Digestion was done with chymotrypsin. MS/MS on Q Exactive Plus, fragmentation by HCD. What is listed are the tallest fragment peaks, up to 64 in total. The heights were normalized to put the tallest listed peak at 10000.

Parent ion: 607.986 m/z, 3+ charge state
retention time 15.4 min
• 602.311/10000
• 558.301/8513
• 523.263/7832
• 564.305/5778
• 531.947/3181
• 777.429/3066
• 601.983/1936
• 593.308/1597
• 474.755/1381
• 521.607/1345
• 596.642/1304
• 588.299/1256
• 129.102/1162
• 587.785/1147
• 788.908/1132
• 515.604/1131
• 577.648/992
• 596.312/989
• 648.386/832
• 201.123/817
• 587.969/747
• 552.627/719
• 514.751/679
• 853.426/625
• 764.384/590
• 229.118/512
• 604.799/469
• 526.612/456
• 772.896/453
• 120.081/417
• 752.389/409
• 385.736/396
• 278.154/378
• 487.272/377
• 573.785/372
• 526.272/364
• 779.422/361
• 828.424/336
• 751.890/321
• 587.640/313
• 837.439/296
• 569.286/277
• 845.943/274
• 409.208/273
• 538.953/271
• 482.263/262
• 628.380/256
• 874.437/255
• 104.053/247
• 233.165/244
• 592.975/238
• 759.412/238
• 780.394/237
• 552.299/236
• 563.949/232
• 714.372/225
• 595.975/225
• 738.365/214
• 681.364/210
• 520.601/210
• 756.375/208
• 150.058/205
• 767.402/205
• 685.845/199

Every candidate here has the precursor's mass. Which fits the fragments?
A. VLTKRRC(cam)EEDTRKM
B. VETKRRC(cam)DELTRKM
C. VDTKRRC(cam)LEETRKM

B (VETKRRC(cam)DELTRKM).

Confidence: very strong, 99%
Interpreted peaks:
* 150.058 = y1 +M
* 278.154 = y2 +K
* 648.386 = y5 +LTR
* 777.429 = y6 +E
* 604.799 = y9++ +RC(cam)D
* 531.947 = y12+++ +TKR
* 229.118 = b2 +VE
* 385.736 = b6++
* 523.263 = b8++ +C(cam)D
* 587.785 = b9++ +E
* 772.896 = b12++ +LTR
* 759.412 = y6-H2O
* 874.437 = y7-H2O
* 788.908 = y12-NH3++
* 853.426 = y13-NH3++
* 514.751 = b8-NH3++
* 685.845 = b11-H2O++
* 764.384 = b12-NH3++
* 201.123 = a2
* 601.983 = prec-H2O+++
* 602.311 = prec-NH3+++
* 104.053 = immonium M